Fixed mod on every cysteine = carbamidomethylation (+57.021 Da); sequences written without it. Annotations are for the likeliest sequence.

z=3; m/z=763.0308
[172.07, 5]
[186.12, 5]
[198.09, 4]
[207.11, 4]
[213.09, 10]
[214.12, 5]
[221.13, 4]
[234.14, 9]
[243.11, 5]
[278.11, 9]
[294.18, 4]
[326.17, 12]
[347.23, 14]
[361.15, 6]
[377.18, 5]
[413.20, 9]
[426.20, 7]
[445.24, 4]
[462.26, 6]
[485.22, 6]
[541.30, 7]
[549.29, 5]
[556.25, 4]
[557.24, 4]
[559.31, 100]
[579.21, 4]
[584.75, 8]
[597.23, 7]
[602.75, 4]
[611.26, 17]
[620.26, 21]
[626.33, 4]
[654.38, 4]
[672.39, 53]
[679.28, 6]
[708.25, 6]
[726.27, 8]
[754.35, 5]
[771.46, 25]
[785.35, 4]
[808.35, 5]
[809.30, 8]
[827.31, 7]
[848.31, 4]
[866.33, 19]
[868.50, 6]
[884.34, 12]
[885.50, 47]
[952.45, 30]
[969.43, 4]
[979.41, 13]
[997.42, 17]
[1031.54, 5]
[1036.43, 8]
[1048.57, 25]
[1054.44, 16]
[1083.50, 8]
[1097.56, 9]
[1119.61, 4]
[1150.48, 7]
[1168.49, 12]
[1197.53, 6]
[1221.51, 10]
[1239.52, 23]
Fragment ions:
| m/z | ion |
|---|---|
| 234.14 | y2 +SK |
| 347.23 | y3 +L |
| 462.26 | y4 +D |
| 559.31 | y5 +P |
| 672.39 | y6 +L |
| 771.46 | y7 +V |
| 885.50 | y8 +N |
| 1048.57 | y9 +Y |
| 1119.61 | y10 +A |
| 597.23 | b5 |
| 726.27 | b6 +E |
| 827.31 | b7 +T |
| 884.34 | b8 +G |
| 997.42 | b9 +L |
| 1054.44 | b10 +G |
| 1168.49 | b11 +N |
| 584.75 | b11^2+ |
| 1239.52 | b12 +A |
| 620.26 | b12^2+ |
| 808.35 | b15^2+ +YNV |
| 541.30 | y5-H2O |
| 654.38 | y6-H2O |
| 1031.54 | y9-NH3 |
| 579.21 | b5-H2O |
| 708.25 | b6-H2O |
| 809.30 | b7-H2O |
| 866.33 | b8-H2O |
| 979.41 | b9-H2O |
| 1036.43 | b10-H2O |
| 1150.48 | b11-H2O |
| 1221.51 | b12-H2O |
| 611.26 | b12-H2O^2+ |
| 969.43 | a9 |
| 172.07 | int(GN) |
| 186.12 | int(NV-CO) |
| 213.09 | int(PD) |
| 214.12 | int(NV) |
| 243.11 | int(GNA) |
| 278.11 | int(YN) |
| 326.17 | int(LPD) |
| 377.18 | int(YNV) |
| 413.20 | int(PDLS) |
Candidates, best first:
1. ESENHETGLGNAYNVLPDLSK [99%]
Calculated monoisotopic mass: 2286.0764 Da
Explained intensity: 81%
Protein's organism: Segatella baroniae
Residues whose order the peaks leave open: E1-H5, S20-K21

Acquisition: This sample is of Segatella baroniae B14 origin. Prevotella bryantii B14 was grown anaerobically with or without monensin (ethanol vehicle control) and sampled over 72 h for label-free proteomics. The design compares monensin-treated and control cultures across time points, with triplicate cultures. The sample: strain: B14; material: cells; medium: M2-B. Peptides were generated by digestion with trypsin. Setup: Q Exactive HF, HCD.